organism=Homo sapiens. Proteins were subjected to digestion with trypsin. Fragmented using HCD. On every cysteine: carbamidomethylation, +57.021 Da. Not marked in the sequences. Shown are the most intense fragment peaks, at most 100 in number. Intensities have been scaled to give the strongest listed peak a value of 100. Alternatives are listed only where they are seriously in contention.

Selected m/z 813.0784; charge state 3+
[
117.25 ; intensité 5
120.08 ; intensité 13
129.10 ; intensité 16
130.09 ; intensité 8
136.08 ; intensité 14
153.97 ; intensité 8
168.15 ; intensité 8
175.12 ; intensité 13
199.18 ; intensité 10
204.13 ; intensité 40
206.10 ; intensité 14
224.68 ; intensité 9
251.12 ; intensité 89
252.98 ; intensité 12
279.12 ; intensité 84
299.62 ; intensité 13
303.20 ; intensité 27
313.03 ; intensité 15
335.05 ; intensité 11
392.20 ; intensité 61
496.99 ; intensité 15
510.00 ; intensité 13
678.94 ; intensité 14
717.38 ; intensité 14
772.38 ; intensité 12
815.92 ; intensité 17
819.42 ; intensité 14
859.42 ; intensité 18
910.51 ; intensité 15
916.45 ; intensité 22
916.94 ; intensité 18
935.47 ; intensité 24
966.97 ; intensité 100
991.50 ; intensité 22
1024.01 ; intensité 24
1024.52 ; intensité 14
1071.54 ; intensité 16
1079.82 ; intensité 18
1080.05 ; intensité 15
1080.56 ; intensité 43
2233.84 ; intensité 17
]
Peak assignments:
  204.13 y2 +GK
  303.20 y3 +V
  815.92 y15++
  859.42 y16++ +S
  916.45 y17++ +N
  966.97 y18++ +T
  1080.05 y20++ +LI
  279.12 b2 +MF
  392.20 b3 +L
  991.50 b9
  129.10 y1-H2O
  130.09 y1-NH3
  1071.54 y20-NH3++
  251.12 a2
  120.08 F immonium
  136.08 Y immonium
ID: MFLITNSPSSFVDKGM(ox)SYIVGK
Assignment confidence: 0.90
Formula: C110H173N25O33S2
Monoisotopic mass: 2436.2069 Da
Intensity explained: 60%
Organism: Homo sapiens
Measured neutral mass: 2436.213 Da
Residues the ladder does not order: M1-F2, P8-S9, S10-I19, G21-K22